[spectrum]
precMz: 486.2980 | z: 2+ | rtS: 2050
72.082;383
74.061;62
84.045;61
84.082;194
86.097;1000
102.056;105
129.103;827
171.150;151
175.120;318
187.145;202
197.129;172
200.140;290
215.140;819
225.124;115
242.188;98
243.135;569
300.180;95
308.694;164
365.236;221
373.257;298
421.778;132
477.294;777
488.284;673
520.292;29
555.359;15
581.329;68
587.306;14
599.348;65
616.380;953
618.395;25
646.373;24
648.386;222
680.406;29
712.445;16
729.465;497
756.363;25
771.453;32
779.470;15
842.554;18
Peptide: ELIKDVVR [99%]
Calculated monoisotopic mass: 970.5811 Da | Share of listed intensity explained: 78% | From protein: 60S ribosomal protein L36 (PF3D7_1109900, Q8I713) | Location: 42-49 | Precursor neutral mass: 970.581 Da | Order not shown by the fragments: none
Fragment annotation: 86.097 imm. L/I | 616.380 y5 | 215.140 a2 | 477.294 precursor-H2O 2+ | 488.284 y4 | 243.135 b2 | 729.465 y6 | 72.082 imm. V | 175.120 y1 | 373.257 y3 | 365.236 y6 2+ | 84.082 imm. K-NH3 | 308.694 y5 2+ | 421.778 y7 2+ | 225.124 b2-H2O | 102.056 a1 | 242.188 int IK | 300.180 y5-NH3 2+ | 581.329 b5-H2O | 84.045 imm. E-H2O | 680.406 b6-H2O | 842.554 y7 | 712.445 y6-NH3 | 779.470 b7-H2O

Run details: Sample species: Plasmodium falciparum 3D7. Digestion of the proteins employed trypsin. Mass spectrometer: Q Exactive HF-X. Fragmentation method: HCD.